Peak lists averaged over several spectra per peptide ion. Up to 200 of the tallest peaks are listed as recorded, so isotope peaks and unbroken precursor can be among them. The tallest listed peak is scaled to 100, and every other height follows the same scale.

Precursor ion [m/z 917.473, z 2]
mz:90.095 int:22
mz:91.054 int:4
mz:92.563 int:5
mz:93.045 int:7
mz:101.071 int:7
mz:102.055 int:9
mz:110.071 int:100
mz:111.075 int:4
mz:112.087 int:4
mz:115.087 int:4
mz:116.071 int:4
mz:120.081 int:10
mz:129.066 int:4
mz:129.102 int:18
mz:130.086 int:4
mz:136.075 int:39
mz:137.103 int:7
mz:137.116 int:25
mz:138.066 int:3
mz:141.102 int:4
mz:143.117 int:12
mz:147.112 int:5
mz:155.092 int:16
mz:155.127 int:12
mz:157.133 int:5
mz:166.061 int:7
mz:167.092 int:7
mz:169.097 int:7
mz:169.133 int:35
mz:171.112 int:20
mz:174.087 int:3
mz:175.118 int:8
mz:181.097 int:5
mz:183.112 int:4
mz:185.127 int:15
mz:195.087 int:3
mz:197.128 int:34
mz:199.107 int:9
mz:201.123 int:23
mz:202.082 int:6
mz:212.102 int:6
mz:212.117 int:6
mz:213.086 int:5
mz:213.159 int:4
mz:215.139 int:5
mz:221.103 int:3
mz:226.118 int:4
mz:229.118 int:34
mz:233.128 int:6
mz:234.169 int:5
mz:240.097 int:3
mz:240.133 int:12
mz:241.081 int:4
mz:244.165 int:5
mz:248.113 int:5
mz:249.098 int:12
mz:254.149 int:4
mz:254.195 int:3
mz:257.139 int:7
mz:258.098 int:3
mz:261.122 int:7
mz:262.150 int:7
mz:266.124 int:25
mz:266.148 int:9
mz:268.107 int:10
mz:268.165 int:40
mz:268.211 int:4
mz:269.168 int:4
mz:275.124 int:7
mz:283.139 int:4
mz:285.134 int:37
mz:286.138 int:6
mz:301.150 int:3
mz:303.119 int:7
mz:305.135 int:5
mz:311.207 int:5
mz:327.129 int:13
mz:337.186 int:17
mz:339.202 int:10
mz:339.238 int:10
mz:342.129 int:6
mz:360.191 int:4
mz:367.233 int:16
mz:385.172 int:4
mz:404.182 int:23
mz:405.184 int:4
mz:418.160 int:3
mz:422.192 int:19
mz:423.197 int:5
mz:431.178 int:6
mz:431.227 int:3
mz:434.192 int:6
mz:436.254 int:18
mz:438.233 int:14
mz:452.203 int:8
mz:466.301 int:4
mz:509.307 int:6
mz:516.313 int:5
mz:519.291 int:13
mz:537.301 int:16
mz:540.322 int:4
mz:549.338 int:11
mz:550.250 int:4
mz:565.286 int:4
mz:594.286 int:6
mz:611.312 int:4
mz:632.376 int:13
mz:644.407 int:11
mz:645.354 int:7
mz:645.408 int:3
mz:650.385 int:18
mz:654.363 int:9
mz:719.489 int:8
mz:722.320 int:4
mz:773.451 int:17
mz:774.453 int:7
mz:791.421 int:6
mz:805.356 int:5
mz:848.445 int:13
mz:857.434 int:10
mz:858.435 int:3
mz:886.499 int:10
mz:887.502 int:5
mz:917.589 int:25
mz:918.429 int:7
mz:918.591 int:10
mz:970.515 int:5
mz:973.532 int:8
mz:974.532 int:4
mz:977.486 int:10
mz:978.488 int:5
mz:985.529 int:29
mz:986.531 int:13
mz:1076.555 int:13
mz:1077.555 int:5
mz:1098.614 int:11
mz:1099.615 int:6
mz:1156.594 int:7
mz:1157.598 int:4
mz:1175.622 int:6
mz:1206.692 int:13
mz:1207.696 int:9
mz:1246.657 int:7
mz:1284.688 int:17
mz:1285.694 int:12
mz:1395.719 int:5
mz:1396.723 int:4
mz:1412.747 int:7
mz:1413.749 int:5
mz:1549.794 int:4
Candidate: FHHQWLPDELRVEK
Certainty: almost certain
Close rivals: none close
Modified residues: none
Molecular formula: C85H124N24O22
Calculated monoisotopic mass: 1832.9322 Da
Protein's organism: Escherichia coli
Order not fixed by the main ion series: F1-H2, P7-D8, L10-E13
Labelled peaks:
101.07 Imm-Q
102.06 Imm-E
110.07 Imm-H
111.08 Imm-H iso1
112.09 Imm-R-NH3
120.08 Imm-F
129.10 y1-H2O
130.09 y1-NH3
147.11 y1
257.14 a2
285.13 b2
286.14 b2 iso1
342.13 internal-PDE
404.18 b3-H2O
405.18 b3-H2O iso1
422.19 b3
423.20 b3 iso1
452.20 internal-HQW
550.25 b4
565.29 internal-HQWL
611.31 internal-PDELR
644.41 y5
645.41 y5 iso1
773.45 y6
774.45 y6 iso1
985.53 y8
986.53 y8 iso1
1098.61 y9
1099.62 y9 iso1
1284.69 y10
1285.69 y10 iso1
1395.72 y11-NH3
1396.72 y11-NH3 iso1
1412.75 y11
1413.75 y11 iso1

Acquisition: Organism(s): Escherichia coli. Acquired with HCD fragmentation.